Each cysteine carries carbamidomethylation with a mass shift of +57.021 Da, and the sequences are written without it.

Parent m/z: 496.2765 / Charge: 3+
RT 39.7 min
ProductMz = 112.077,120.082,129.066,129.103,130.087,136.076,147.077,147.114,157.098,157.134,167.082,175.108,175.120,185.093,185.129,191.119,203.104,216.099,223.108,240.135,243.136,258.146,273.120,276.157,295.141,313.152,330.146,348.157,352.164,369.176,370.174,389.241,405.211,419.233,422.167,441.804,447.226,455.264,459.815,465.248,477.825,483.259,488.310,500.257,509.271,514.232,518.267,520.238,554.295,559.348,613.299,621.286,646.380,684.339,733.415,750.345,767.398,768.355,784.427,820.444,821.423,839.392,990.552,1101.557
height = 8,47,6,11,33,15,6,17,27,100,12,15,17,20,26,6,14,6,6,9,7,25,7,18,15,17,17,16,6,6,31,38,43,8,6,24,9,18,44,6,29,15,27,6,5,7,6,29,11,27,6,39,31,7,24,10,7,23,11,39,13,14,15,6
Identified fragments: 129.103 is y1-H2O+, 130.087 is y1-NH3+, 147.114 is y1+, 157.134 is a2+, 185.129 is b2+, 258.146 is y2-H2O+, 273.120 is internal-SQG, 276.157 is y2+, 295.141 is internal-PSQ-H2O, 313.152 is internal-PSQ, 370.174 is internal-PSQG, 389.241 is y3+, 483.259 is internal-PSQGL, 488.310 is y4+, 554.295 is b6+, 559.348 is y5+, 646.380 is y6+, 733.415 is y7+, 820.444 is y8+, 990.552 is y10+
Proposed sequence: ALPSQGLSSSAVLEK 99%
Molecular formula: C64H111N17O23
Calculated mass: 1485.8039 Da
Precursor mass error: +2.6 ppm
Explained intensity: 45%
Cleavages seen: 11 of 14
Protein match: Sphingosine-1-phosphate lyase 1 (SGPL1, O95470)
Protein's organism: Homo sapiens
Neutral mass: 1485.808 Da

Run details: The sample derives from Homo sapiens. The sample was digested using trypsin. The spectra were recorded with HCD fragmentation.